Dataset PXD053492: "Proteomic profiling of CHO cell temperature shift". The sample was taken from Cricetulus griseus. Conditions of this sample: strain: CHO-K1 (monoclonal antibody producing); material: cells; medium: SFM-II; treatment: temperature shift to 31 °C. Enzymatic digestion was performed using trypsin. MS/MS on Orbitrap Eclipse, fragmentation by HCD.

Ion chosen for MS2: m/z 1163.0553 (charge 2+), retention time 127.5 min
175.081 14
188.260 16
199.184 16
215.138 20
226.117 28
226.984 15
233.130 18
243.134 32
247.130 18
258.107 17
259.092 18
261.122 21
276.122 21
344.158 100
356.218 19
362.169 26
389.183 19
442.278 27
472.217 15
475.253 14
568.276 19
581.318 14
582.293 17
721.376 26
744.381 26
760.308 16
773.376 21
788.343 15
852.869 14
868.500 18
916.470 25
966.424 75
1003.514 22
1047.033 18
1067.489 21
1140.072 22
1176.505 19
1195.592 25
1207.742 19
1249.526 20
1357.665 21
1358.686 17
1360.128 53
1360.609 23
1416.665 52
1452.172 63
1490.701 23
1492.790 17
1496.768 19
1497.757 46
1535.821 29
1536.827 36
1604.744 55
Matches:
1. LELPQYTASGSDVENPYTLID (90%)
Modified residues: none; Chemical formula: C103H157N23O38; Monoisotopic mass: 2324.1060 Da; Share of listed intensity explained: 31%; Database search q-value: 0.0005; Neutral mass: 2324.096 Da; Cleavage: one end was not made by the enzyme; Residues the ladder does not order: L1-E2, P4-Y6, T7-A8, G10-E14, P16-L19, I20-D21
Fragment ions: 247.130 [y2], 721.376 [y6], 243.134 [b2], 356.218 [b3], 744.381 [b6], 916.470 [b8], 1003.514 [b9], 1490.701 [b14], 1604.744 [b15], 215.138 [a2], 344.158 [int. PYT-H2O], 362.169 [int. PYT], 389.183 [int. PQY], 475.253 [int. PYTL]